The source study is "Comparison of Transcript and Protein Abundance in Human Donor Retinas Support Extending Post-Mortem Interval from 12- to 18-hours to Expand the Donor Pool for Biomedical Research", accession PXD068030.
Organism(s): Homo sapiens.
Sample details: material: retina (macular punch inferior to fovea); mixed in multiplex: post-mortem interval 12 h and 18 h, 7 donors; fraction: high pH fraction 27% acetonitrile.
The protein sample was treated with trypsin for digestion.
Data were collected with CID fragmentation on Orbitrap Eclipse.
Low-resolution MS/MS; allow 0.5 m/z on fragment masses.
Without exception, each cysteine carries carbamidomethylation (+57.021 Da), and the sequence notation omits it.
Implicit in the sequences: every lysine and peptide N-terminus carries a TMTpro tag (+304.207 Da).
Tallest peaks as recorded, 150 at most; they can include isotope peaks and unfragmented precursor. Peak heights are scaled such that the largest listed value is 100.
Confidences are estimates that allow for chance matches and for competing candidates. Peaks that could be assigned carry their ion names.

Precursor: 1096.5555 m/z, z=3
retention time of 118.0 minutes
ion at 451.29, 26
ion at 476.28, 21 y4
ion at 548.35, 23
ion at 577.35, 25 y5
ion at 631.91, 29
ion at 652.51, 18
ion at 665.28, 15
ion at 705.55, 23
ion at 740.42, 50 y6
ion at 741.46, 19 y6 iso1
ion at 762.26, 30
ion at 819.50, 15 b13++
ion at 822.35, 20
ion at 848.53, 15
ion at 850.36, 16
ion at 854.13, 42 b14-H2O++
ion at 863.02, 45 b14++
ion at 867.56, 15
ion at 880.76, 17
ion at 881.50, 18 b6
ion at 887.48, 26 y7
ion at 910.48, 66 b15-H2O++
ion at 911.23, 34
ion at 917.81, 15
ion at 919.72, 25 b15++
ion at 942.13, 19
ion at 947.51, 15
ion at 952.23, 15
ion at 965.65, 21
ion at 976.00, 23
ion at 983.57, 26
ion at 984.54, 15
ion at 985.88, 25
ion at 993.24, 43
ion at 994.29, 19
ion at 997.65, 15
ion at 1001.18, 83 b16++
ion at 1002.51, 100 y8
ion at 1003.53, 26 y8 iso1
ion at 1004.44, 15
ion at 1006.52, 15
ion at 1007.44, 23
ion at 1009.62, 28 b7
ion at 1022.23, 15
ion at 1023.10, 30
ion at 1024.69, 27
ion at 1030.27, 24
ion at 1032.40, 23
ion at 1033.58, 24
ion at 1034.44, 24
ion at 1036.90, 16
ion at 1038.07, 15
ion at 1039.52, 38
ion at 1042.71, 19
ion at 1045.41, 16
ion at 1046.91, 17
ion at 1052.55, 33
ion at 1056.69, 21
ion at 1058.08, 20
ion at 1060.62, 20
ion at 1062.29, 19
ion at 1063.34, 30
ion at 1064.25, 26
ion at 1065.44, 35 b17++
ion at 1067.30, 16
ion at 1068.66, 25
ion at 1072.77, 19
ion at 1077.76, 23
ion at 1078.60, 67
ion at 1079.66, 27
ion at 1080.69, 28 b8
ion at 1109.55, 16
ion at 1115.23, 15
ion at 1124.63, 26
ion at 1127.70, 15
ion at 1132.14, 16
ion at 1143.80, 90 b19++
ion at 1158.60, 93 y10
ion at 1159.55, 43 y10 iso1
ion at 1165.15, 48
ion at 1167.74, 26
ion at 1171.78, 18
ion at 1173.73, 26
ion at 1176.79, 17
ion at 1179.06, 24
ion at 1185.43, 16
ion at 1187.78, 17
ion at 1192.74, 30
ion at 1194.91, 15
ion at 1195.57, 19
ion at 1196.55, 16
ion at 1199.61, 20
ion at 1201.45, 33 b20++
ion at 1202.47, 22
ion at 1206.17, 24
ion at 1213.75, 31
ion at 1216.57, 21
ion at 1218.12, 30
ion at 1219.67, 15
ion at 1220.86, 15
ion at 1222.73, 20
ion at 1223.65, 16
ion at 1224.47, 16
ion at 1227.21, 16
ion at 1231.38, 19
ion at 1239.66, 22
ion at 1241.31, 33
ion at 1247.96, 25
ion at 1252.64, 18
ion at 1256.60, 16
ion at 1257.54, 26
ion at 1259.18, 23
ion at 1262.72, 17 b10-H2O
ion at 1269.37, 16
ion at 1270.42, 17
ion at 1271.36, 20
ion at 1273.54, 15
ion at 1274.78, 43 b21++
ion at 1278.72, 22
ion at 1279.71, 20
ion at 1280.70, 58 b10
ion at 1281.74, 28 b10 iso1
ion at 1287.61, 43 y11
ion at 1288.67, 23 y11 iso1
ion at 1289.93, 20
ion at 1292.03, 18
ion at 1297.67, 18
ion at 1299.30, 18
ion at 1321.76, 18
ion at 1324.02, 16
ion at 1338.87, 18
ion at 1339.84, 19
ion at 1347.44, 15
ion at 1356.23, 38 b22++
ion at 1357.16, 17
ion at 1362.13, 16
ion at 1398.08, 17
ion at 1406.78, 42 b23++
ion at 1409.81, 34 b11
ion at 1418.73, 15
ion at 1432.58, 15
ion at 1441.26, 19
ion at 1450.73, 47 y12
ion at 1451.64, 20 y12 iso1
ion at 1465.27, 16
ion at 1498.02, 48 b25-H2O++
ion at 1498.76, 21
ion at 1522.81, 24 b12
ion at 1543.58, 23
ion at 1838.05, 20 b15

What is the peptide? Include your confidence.
TLSSSTQASIEIDSLYEGVDFYTSITR
Confidence in the match: 99%

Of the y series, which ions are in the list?
y4, y5, y6, y7, y8, y10, y11 and y12.

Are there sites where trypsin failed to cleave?
No site was missed.

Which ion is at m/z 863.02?
The peak at m/z 863.02 comes from b14++, that is, the first 14 residues (TLSSSTQASIEIDS), charge 2+.

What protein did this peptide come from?
Heat shock-related 70 kDa protein 2 (HSPA2, P54652), residues 276 to 302.